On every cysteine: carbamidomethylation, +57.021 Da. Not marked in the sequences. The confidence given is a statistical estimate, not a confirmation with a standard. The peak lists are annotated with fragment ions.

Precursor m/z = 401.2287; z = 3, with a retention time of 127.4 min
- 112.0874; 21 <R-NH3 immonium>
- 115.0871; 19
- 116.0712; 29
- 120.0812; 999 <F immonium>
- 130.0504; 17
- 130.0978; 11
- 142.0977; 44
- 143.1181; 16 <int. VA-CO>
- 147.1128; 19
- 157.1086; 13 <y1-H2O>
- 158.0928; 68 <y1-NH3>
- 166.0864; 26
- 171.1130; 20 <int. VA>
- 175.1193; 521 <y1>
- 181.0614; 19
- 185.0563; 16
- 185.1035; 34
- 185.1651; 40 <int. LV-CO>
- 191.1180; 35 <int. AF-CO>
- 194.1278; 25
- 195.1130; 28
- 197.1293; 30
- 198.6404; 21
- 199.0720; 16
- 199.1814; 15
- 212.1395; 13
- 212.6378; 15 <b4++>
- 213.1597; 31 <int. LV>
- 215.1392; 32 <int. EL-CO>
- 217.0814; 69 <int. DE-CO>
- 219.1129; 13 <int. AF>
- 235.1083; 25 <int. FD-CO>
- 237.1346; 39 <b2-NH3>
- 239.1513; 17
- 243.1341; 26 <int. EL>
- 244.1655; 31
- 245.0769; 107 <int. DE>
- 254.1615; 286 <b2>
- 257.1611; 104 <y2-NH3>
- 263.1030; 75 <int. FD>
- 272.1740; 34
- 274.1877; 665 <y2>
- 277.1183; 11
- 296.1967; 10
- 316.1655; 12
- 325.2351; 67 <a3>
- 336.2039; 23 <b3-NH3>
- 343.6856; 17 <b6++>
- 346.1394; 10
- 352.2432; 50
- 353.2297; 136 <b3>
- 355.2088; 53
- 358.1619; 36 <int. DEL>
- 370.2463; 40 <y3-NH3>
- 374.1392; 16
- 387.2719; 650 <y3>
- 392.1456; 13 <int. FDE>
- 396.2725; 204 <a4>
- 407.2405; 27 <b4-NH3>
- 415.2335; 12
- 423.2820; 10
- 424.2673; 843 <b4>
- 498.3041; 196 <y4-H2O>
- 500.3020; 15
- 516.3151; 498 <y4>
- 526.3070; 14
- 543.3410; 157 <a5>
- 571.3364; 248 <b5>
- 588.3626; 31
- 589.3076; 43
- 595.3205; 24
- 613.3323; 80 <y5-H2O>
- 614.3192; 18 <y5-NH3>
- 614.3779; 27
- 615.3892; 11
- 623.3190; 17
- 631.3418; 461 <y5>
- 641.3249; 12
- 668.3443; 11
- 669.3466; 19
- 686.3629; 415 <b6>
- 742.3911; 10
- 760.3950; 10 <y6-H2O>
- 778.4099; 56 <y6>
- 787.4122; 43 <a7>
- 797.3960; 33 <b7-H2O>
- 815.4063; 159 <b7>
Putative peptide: PRVAFDELVR 99%
Mods: none; Formula: C54H88N16O15; Calculated mass: 1200.6615 Da; Precursor error: +2.3 ppm; Order not fixed by the main ion series: P1-R2

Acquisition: Derived from Homo sapiens. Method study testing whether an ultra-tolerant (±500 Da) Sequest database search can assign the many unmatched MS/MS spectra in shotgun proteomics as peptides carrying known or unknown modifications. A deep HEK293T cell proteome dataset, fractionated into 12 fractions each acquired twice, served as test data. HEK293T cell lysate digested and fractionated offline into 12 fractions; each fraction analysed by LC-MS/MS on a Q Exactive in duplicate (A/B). Conditions of this sample: strain: HEK293T; material: cells; method: Q Exactive, data-dependent MS/MS. enzyme=trypsin. Fragmentation type: HCD.